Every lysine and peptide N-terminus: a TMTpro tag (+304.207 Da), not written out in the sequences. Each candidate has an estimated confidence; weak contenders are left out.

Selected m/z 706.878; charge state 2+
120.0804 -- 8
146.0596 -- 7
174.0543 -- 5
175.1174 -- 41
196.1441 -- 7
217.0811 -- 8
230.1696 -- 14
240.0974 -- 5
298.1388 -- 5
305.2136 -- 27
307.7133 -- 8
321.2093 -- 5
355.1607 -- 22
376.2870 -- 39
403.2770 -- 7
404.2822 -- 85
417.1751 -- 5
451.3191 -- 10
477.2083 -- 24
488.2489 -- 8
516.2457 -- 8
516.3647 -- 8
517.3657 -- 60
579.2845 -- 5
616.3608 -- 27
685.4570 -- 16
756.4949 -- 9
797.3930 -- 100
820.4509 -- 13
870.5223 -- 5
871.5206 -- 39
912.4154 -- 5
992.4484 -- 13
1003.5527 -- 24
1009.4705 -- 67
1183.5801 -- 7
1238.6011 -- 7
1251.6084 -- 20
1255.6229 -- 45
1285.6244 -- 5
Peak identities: 120.0804 imm F | 175.1174 y1 | 305.2136 intact tag | 376.2870 a1 | 404.2822 b1 | 417.1751 PDFG internal | 477.2083 y3-NH3 | 516.2457 PDFGV internal | 616.3608 b3 | 797.3930 y6 | 820.4509 b5 | 912.4154 y7 | 992.4484 y8-NH3 | 1009.4705 y8
Proposed sequence: VPDFGVW(+3.99)ER
Probability correct: 90%
Molecular formula: C59[13C]7H98N14[15N]2O18 | Bond coverage: 5 of 8 | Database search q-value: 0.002 | Source protein: Phosphorylase b kinase regulatory subunit beta (Phkb, Q7TSH2) | Location: 207-215 | Taxon: Mus musculus | Precursor neutral mass: 1411.741 Da | Order taken from the database: F4-G5, V6-E8

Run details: Sample source (organism): Mus musculus. Experimental condition: strain: C57BL/6J; genotype: wild type; mixed in run: ages 6, 15, 24 and 30 months. For digestion, trypsin was used. Which instrument? Orbitrap Fusion Lumos.